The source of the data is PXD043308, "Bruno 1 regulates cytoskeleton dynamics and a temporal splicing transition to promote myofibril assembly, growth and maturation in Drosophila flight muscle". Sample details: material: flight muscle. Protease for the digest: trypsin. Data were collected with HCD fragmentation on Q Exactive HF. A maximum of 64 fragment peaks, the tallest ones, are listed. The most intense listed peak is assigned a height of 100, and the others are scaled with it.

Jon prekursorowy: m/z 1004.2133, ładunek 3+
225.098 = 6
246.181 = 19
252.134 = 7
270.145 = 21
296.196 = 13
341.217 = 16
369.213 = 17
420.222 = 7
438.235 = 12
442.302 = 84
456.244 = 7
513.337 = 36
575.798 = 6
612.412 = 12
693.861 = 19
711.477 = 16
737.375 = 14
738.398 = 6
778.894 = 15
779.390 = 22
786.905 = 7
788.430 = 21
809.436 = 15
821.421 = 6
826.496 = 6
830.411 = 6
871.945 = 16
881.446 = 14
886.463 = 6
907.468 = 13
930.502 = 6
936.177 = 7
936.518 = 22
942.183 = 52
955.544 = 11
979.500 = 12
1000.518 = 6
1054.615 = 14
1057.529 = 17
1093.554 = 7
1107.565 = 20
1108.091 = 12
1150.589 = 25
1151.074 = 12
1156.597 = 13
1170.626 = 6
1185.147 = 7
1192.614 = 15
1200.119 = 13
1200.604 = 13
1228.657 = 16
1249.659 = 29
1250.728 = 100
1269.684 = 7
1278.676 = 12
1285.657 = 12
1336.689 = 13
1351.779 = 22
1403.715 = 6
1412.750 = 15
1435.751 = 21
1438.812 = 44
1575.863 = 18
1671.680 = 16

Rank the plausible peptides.
SVPTAVSHQSLTQVHSTPVVEDVVAPVVK
Estimated confidence: 99%
Not ruled out: nothing close

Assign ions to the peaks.
225.098: int. SH, 246.181: y(2), 252.134: int. PTA-H2O, 270.145: int. PTA, 296.196: int. PVV, 369.213: int. VPTA, 438.235: b(5)-H2O, 442.302: y(4), 456.244: b(5), 513.337: y(5), 612.412: y(6), 711.477: y(7), 779.390: b(8), 786.905: b(15)^2, 788.430: y(15)^2, 821.421: b(16)-H2O^2, 826.496: y(8), 830.411: b(16)^2, 871.945: b(17)-H2O^2, 907.468: b(9), 942.183: y(27)^3, 955.544: y(9), 1054.615: y(10), 1107.565: b(11), 1108.091: y(21)-NH3^2, 1150.589: b(22)^2, 1185.147: y(22)^2, 1200.119: b(23)^2, 1228.657: y(23)^2, 1249.659: b(24)^2, 1250.728: y(12), 1269.684: y(24)-NH3^2, 1336.689: b(13), 1351.779: y(13), 1412.750: y(27)^2, 1435.751: b(14), 1438.812: y(14), 1575.863: y(15)